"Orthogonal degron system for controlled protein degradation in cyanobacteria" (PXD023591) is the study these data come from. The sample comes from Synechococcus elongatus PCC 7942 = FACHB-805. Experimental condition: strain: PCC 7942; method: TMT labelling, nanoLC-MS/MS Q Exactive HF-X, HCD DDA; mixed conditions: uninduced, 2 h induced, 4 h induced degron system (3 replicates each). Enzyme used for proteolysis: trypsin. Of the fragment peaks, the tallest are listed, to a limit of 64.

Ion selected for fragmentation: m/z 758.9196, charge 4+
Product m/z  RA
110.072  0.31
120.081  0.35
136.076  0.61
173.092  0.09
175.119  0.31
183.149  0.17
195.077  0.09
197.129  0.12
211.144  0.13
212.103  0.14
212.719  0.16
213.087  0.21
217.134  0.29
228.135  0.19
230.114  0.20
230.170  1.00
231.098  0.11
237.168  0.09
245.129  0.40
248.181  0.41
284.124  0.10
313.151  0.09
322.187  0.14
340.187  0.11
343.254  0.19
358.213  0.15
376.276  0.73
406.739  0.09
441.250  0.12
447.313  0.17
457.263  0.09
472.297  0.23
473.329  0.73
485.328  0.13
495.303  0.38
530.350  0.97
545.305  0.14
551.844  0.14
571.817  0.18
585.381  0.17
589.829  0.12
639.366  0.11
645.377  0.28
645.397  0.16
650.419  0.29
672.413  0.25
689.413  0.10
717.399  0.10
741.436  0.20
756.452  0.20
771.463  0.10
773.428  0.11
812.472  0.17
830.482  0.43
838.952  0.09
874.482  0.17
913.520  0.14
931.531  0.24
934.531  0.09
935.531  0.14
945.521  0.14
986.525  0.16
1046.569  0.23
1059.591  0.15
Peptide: [TMT6plex]-IELSSATQTEINLPFITATQDGPK[TMT6plex]
Conf.: firm, 99%
Molecular formula: C129[13C]8H224N30[15N]2O44
Precursor mass error: +0.3 ppm
Intensity explained: 63%
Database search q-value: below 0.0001
Residues the ladder does not order: S5-A6, T9-I16
Peak assignments:
ion	m/z
imm F	120.081
int. AT	173.092
int. LP-CO	183.149
int. LP	211.144
int. TQ-H2O	212.103
int. TE-H2O	213.087
int. PF-CO	217.134
int. IN	228.135
int. TQ	230.114
intact tag	230.170
int. TE	231.098
y2 2+	237.168
int. PF	245.129
b1	343.254
int. LPF	358.213
y1	376.276
b2	472.297
y2	473.329
y3	530.350
y9-NH3 2+	571.817
b3	585.381
y4	645.377
b4	672.413
b5-H2O	741.436
y5	773.428
b6-H2O	812.472
b6	830.482
y6	874.482
b7-H2O	913.520
b7	931.531
y7	945.521
y8	1046.569
b8	1059.591